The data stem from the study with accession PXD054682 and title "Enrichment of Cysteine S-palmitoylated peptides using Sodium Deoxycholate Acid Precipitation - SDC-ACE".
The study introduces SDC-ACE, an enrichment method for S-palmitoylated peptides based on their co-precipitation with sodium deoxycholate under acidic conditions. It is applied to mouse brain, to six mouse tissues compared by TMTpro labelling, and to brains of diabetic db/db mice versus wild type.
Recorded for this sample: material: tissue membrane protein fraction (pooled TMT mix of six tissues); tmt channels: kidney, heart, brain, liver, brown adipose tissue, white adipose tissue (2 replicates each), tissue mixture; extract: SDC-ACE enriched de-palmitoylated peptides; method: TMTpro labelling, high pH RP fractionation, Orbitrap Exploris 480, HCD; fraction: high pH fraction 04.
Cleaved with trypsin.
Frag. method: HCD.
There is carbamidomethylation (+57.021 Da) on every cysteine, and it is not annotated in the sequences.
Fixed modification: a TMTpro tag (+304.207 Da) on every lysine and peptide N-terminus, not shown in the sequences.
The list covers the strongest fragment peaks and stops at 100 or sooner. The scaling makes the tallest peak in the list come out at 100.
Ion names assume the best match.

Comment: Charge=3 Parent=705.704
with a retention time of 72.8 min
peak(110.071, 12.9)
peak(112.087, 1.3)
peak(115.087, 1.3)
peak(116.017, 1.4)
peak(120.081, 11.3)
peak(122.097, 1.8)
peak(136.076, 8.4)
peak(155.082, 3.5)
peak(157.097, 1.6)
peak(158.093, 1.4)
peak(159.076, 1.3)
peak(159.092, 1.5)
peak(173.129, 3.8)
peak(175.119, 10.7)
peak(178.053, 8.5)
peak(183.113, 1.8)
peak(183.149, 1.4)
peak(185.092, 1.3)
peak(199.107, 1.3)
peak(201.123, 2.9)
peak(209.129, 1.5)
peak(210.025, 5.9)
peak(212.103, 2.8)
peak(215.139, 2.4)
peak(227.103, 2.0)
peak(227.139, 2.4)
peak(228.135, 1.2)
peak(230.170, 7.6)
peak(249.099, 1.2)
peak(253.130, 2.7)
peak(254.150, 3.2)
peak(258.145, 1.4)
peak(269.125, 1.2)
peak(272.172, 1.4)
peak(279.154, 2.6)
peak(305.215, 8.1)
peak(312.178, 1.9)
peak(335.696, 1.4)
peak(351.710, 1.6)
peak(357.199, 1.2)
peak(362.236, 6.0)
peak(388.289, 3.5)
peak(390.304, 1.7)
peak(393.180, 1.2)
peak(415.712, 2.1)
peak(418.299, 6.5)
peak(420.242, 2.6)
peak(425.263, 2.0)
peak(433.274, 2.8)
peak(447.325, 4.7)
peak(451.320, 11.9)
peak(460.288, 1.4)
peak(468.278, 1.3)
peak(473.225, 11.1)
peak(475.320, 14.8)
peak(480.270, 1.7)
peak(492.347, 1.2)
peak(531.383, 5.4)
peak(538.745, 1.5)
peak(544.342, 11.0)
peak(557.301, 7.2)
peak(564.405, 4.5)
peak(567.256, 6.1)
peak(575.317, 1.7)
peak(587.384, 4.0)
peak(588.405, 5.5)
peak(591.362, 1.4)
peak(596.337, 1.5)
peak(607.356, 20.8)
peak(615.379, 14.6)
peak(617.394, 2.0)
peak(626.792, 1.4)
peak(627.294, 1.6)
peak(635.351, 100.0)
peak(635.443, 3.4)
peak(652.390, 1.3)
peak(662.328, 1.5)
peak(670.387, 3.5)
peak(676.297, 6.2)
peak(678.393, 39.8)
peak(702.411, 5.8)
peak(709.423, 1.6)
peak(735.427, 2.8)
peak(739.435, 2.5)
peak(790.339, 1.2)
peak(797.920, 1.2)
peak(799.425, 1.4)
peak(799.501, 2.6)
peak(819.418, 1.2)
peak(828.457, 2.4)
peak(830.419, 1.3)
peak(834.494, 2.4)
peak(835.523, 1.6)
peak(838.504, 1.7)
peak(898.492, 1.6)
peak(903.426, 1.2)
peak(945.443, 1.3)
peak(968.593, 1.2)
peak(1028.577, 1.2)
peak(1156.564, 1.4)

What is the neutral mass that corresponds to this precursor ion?
2114.090 Da, where the mass equals 3 times (m/z − 1.00728).

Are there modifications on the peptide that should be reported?
No reportable modification.

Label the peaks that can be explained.
y1 +K (451.32), y2 +I (564.41), y3 +A (635.44), y5 +EA (835.52), b1 +D (420.24), b2 +H (557.30), b2(2+) (279.15), b3 +I (670.39), b3(2+) (335.70), b4 +C (830.42), b4(2+) (415.71), b5 +D (945.44), b5(2+) (473.23), b6(2+) +M (538.75), b7(2+) +G (567.26), imm. H (110.07), imm. F (120.08), whole tag (305.22)

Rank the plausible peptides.
DHICDMGFEAAIK (99%)

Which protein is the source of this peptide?
Copper-transporting ATPase 2 (Atp7b, Q64446, Mus musculus), residues 209 to 221.

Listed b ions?
b1, b2, b3, b4, b5, b6 and b7.